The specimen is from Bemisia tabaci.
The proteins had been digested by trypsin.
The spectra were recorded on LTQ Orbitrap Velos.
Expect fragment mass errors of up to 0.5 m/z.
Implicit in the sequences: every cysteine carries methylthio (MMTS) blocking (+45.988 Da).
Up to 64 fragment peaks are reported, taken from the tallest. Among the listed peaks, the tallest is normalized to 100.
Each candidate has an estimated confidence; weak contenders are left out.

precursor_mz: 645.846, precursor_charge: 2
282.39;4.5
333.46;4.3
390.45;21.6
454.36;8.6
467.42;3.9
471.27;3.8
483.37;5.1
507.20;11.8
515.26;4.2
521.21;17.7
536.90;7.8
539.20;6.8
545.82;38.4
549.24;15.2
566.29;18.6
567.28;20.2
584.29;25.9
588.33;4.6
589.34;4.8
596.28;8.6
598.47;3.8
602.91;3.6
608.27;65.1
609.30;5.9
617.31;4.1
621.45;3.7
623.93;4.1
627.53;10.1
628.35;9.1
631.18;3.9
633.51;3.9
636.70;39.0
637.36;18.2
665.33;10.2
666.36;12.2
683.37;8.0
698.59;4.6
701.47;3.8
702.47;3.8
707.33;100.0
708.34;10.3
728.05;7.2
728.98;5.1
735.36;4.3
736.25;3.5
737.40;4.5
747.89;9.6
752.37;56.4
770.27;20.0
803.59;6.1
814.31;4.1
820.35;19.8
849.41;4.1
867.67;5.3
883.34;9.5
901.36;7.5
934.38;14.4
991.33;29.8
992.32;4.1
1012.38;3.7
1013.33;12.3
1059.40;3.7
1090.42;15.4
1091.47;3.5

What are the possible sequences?
VTVGNIVSMGTGR
Reliability: 0.99

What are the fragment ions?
{"b5+": 471.27, "y5+": 521.21, "y11++": 545.82, "b6-H2O+": 566.29, "b6-NH3+": 567.28, "b6+": 584.29, "y12++": 596.28, "y6+": 608.27, "y6+ isotope": 609.30, "prec-H2O++": 636.70, "b7-H2O+": 665.33, "b7-NH3+": 666.36, "b7+": 683.37, "y7+": 707.33, "y7+ isotope": 708.34, "b8-H2O+": 752.37, "b8+": 770.27, "y8+": 820.35, "b9-H2O+": 883.34, "b9+": 901.36, "y9+": 934.38, "y10+": 991.33, "y10+ isotope": 992.32, "b11+": 1059.40, "y11+": 1090.42, "y11+ isotope": 1091.47}

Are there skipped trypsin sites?
No, none.

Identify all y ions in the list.
y5, y6, y7, y8, y9, y10, y11 and y12.

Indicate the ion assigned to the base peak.
At m/z 707.33 the ion is y7+, which denotes the last 7 residues (VSMGTGR), charge 1+.

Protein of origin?
DRBM domain-containing protein (BEMITA_LOCUS9464, A0A9P0C9C2), residues 132 to 144 (shared; other genes: 1).